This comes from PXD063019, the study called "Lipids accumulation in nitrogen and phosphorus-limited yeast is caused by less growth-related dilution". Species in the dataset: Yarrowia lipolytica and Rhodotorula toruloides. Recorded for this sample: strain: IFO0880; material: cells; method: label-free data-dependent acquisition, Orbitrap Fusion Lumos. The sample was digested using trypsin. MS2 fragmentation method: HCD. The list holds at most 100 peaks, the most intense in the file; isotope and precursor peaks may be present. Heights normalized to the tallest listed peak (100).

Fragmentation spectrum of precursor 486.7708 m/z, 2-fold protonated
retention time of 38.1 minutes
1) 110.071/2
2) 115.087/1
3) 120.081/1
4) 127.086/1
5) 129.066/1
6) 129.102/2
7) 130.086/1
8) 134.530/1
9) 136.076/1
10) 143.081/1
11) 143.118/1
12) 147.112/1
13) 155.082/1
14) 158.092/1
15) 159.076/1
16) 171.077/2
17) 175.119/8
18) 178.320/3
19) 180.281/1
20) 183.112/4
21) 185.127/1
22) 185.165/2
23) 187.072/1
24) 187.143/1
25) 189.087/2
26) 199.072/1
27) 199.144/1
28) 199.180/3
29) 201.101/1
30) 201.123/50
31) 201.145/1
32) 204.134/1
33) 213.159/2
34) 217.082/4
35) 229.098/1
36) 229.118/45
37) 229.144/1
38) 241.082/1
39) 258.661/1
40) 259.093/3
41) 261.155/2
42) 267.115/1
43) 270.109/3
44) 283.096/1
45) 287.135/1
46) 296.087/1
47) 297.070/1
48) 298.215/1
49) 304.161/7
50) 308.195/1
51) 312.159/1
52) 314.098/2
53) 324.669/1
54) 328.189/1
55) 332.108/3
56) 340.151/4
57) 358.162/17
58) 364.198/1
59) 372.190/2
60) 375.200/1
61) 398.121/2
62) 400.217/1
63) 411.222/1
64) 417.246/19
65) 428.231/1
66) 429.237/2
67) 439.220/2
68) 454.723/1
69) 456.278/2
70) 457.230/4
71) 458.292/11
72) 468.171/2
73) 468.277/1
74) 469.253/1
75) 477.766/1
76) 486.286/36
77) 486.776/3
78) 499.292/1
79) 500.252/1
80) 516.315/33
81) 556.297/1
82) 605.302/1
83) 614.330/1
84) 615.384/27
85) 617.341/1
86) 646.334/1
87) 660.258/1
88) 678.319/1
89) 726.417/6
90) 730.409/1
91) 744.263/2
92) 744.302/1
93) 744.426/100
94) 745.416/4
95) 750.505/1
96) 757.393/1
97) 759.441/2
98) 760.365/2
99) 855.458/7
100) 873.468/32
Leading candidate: VEEVVLER
Confidence in the match: 99%
Competing matches: none in contention
Mods: none | Elemental formula: C42H73N11O15 | Calculated mass: 971.5288 Da | Precursor mass error: -1.8 ppm | Precursor neutral mass: 971.527 Da
Peak identities: 175.119 y1+; 304.161 y2+; 417.246 y3+; 516.315 y4+; 258.661 y4++; 615.384 y5+; 308.195 y5++; 744.426 y6+; 873.468 y7+; 229.118 b2+; 358.162 b3+; 457.230 b4+; 556.297 b5+; 158.092 y1-NH3+; 287.135 y2-NH3+; 400.217 y3-NH3+; 499.292 y4-NH3+; 726.417 y6-H2O+; 855.458 y7-H2O+; 428.231 y7-H2O++; 340.151 b3-H2O+; 439.220 b4-H2O+; 201.123 a2+; 429.237 a4+; 477.766 precursor-H2O++; 486.776 precursor++; 185.165 int(VL-CO); 199.144 int(VV); 213.159 int(VL); 241.082 int(EE-H2O); 259.093 int(EE); 328.189 int(EVV)